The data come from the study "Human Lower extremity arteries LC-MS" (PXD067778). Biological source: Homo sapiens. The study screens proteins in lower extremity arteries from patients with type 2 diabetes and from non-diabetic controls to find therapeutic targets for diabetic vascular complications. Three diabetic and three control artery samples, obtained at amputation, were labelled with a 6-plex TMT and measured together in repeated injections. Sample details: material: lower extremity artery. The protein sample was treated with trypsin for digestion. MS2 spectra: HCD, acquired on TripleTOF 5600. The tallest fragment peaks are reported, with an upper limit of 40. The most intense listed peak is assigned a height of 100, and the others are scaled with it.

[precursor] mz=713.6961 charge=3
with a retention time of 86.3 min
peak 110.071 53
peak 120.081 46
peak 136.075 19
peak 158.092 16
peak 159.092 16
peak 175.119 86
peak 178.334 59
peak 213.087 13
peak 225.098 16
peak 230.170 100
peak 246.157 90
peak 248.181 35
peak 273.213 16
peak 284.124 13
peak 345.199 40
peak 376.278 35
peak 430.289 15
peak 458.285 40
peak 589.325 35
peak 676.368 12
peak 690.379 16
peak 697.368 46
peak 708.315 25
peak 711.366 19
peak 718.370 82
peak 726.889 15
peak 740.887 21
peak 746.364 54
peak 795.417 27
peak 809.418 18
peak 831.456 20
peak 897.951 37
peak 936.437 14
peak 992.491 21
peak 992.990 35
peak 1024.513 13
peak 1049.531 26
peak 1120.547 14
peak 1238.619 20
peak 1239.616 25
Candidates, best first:
  [+229.1629]-DLMELQALIDSHFEAR + a sodium ion in place of a proton (+21.982 Da) (site open) 90%
Organism: Homo sapiens
Peak assignments:
peak 110.071 53 [immonium H]
peak 120.081 46 [immonium F]
peak 136.075 19 [unassigned]
peak 158.092 16 [y1-NH3]
peak 159.092 16 [unassigned]
peak 175.119 86 [y1]
peak 178.334 59 [unassigned]
peak 213.087 13 [unassigned]
peak 225.098 16 [SH internal]
peak 230.170 100 [tag ion]
peak 246.157 90 [y2]
peak 248.181 35 [unassigned]
peak 273.213 16 [unassigned]
peak 284.124 13 [unassigned]
peak 345.199 40 [b1]
peak 376.278 35 [unassigned]
peak 430.289 15 [a2]
peak 458.285 40 [b2]
peak 589.325 35 [b3]
peak 676.368 12 [unassigned]
peak 690.379 16 [a4]
peak 697.368 46 [unassigned]
peak 708.315 25 [unassigned]
peak 711.366 19 [y12²⁺]
peak 718.370 82 [b4]
peak 726.889 15 [unassigned]
peak 740.887 21 [unassigned]
peak 746.364 54 [y6]
peak 795.417 27 [unassigned]
peak 809.418 18 [b12²⁺]
peak 831.456 20 [b5]
peak 897.951 37 [y15²⁺]
peak 936.437 14 [unassigned]
peak 992.491 21 [unassigned]
peak 992.990 35 [unassigned]
peak 1024.513 13 [unassigned]
peak 1049.531 26 [unassigned]
peak 1120.547 14 [unassigned]
peak 1238.619 20 [unassigned]
peak 1239.616 25 [unassigned]